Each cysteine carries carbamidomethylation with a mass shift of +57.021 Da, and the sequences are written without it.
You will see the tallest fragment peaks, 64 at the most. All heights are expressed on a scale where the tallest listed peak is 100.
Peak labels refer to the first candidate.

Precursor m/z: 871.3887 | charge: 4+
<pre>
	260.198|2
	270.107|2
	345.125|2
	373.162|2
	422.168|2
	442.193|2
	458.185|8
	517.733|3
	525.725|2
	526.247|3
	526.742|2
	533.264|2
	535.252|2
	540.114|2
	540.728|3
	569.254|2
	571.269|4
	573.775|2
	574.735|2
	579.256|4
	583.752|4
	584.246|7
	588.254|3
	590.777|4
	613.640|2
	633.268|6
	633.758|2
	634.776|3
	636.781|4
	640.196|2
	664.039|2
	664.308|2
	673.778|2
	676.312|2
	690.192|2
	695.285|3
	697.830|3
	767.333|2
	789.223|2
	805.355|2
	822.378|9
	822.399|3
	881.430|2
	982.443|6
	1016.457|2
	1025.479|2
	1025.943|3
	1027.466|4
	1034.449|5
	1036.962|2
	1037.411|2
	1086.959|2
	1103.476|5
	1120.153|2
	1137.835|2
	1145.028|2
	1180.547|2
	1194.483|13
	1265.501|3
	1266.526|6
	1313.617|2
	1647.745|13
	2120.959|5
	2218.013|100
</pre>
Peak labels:
ion	m/z
y2	260.198
y10++	533.264
y16	1647.745
y20++	1025.479
y21	2120.959
y22	2218.013
y23++	1145.028
y34+++	1137.835
b7	664.308
b9	822.378
b11	1034.449
b11++	517.733
b12	1194.483
b13	1265.501
b13++	633.268
y15-NH3++	767.333
b3-H2O	270.107
b11-H2O	1016.457
internal PASSD	458.185
internal PASSDI	571.269
Possible peptides:
* ASEAPHASAPDCAPASSDIPQQDGGSTNGHGHDLK [fairly high]
Modifications: only the fixed ones
Theoretical neutral mass: 3481.5189 Da
Explained intensity: 61%
Bonds covered: 11 of 34
From protein: Probable potassium transport system protein Kup (kup, B8GXM1)
Neutral mass: 3481.526 Da
Residues the ladder does not order: S2-A7, S8-A9, P10-D11, S16-I19, P20-G25, S26-D33, L34-K35

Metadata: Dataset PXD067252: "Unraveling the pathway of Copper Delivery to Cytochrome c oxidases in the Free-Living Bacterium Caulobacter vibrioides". Sample origin: Caulobacter vibrioides NA1000. The digest was prepared with trypsin. Acquisition was done on timsTOF Pro.